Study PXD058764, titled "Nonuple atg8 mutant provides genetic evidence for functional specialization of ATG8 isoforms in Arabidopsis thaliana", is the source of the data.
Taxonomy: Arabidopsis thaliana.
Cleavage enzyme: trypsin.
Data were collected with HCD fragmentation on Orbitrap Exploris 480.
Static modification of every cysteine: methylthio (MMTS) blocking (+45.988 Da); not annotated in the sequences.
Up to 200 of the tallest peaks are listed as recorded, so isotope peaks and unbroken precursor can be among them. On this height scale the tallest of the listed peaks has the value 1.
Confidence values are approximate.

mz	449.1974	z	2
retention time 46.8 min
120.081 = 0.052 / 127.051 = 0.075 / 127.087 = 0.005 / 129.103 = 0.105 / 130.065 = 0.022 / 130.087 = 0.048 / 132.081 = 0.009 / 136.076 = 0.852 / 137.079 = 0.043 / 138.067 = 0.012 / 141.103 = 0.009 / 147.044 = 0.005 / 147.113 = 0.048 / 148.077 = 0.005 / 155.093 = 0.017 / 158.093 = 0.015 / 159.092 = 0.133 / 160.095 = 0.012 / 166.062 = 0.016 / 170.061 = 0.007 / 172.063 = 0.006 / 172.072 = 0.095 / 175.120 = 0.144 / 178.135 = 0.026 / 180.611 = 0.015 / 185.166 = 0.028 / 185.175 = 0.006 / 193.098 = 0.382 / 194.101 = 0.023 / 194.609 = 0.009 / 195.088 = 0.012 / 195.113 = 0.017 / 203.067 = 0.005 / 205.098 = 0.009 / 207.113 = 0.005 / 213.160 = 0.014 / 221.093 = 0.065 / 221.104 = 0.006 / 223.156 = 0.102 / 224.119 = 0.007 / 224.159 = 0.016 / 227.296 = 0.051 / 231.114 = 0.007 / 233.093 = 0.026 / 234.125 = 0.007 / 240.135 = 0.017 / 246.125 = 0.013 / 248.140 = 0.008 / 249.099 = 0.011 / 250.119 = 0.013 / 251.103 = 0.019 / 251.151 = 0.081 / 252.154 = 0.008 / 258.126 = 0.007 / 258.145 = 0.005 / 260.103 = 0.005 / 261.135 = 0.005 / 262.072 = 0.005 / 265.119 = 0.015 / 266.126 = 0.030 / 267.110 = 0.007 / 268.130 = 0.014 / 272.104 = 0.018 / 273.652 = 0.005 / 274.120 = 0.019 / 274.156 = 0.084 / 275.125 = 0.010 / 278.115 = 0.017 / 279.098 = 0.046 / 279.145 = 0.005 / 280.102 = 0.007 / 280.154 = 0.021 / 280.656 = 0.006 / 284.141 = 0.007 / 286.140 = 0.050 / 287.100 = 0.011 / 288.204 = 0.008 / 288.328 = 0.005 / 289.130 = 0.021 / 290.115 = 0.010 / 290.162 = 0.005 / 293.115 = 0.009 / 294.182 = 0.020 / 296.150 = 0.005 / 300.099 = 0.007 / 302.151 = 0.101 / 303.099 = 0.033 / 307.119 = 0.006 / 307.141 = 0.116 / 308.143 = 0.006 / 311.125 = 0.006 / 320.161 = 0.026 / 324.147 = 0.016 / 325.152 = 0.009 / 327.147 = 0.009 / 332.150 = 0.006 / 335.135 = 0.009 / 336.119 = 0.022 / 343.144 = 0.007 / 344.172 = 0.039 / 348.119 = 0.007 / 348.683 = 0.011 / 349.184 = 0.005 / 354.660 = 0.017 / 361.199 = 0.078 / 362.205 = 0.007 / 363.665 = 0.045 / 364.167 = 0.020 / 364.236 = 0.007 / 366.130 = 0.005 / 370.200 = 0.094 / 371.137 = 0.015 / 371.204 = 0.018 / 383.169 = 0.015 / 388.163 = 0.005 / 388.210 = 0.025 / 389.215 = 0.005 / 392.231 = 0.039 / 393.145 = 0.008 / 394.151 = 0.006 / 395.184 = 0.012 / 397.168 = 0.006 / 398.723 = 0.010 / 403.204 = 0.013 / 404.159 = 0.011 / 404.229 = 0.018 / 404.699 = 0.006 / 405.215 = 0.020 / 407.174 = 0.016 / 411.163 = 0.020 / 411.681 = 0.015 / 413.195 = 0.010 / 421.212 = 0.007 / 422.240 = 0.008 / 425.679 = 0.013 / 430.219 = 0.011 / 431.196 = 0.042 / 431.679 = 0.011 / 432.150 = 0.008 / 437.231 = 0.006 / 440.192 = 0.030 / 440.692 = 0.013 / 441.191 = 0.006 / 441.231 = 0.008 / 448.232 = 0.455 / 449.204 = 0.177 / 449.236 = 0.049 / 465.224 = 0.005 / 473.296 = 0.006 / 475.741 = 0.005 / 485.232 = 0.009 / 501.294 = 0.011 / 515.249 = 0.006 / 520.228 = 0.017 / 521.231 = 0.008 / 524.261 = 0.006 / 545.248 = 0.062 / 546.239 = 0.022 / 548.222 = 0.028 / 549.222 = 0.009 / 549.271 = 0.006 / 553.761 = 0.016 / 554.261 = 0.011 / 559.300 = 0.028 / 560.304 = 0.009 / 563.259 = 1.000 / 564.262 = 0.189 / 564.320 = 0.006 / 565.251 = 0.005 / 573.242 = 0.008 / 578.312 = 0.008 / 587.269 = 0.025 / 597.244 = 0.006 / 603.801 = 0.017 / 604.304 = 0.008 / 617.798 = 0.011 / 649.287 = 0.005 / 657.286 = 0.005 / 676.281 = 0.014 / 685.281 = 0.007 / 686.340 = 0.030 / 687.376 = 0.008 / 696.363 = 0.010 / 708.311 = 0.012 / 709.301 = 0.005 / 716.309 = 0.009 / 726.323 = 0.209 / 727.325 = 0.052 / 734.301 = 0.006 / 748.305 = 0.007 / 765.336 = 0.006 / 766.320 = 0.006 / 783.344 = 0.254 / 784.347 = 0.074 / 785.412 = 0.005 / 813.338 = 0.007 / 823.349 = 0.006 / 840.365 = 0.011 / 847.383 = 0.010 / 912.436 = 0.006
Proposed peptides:
1) GGGYDSWR [0.99]
Intensity explained: 58%; Bonds covered: 6 of 7; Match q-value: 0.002; Observed mass: 896.380 Da; Peptide ends: one end was not made by the enzyme; Order not shown by the fragments: D5-S6
Labelled peaks: 175.120 y_1, 361.199 y_2, 563.259 y_4, 726.323 y_5, 363.665 y_5^2, 783.344 y_6, 840.365 y_7, 172.072 b_3, 335.135 b_4, 158.093 y_1-17, 344.172 y_2-17, 430.219 y_3-18, 545.248 y_4-18, 708.311 y_5-18, 709.301 y_5-17, 354.660 y_5-18^2, 765.336 y_6-18, 766.320 y_6-17, 383.169 y_6-18^2, 411.681 y_7-18^2, 432.150 b_5-18, 307.141 a_4, 440.192 precursor-18^2, 193.098 internal-GY-28, 203.067 internal-DS, 221.093 internal-GY, 246.125 internal-SW-28, 251.103 internal-YD-28, 274.120 internal-SW, 278.115 internal-GGY, 279.098 internal-YD, 336.119 internal-GYD, 348.119 internal-YDS-18, 366.130 internal-YDS, 393.145 internal-GGYD, 136.076 Imm-Y, 159.092 Imm-W, 137.079 Imm-Y iso1, 160.095 Imm-W iso1, 194.101 internal-GY-28 iso1, 280.102 internal-YD iso1, 308.143 a_4 iso1, 362.205 y_2 iso1, 364.167 y_5^2 iso1, 440.692 precursor-18^2 iso1, 441.191 precursor-18^2 iso2, 564.262 y_4 iso1, 727.325 y_5 iso1, 784.347 y_6 iso1